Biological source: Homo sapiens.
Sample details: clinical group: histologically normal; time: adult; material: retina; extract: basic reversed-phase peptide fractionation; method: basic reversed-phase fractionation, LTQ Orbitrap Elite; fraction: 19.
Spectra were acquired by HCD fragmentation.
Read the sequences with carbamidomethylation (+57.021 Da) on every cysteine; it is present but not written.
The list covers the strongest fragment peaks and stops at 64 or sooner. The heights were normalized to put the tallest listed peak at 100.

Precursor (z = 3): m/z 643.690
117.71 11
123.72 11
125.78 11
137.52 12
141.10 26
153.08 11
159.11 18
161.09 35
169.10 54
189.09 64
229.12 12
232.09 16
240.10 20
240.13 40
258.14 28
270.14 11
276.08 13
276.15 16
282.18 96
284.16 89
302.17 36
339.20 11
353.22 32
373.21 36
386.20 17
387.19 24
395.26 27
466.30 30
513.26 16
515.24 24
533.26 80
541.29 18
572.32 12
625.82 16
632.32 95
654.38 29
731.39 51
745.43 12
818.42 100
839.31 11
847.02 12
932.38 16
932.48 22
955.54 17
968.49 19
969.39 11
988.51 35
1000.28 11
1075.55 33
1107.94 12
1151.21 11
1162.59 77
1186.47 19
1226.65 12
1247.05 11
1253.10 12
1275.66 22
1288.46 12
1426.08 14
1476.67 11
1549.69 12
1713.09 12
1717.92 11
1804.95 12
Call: STIAPALISSGLSVVEQEK
Conf.: near certain, 99%
Matched intensity: 71%
Bond coverage: 13 of 18
Source protein: Gamma-enolase (ENO2, P09104)
Position in protein: 71-89
Species: Homo sapiens
Measured neutral mass: 1928.048 Da
Peaks accounted for:
- 276.15: y2
- 533.26: y4
- 632.32: y5
- 731.39: y6
- 818.42: y7
- 988.51: y9
- 1075.55: y10
- 1162.59: y11
- 1275.66: y12
- 189.09: b2
- 302.17: b3
- 373.21: b4
- 541.29: b6
- 654.38: b7
- 258.14: y2-18
- 386.20: y3-18
- 387.19: y3-17
- 515.24: y4-18
- 284.16: b3-18
- 161.09: a2
- 141.10: int AP-28
- 169.10: int AP
- 229.12: int VE
- 232.09: int SSG
- 240.13: int APA
- 282.18: int IAP
- 353.22: int IAPA
- 395.26: int PALI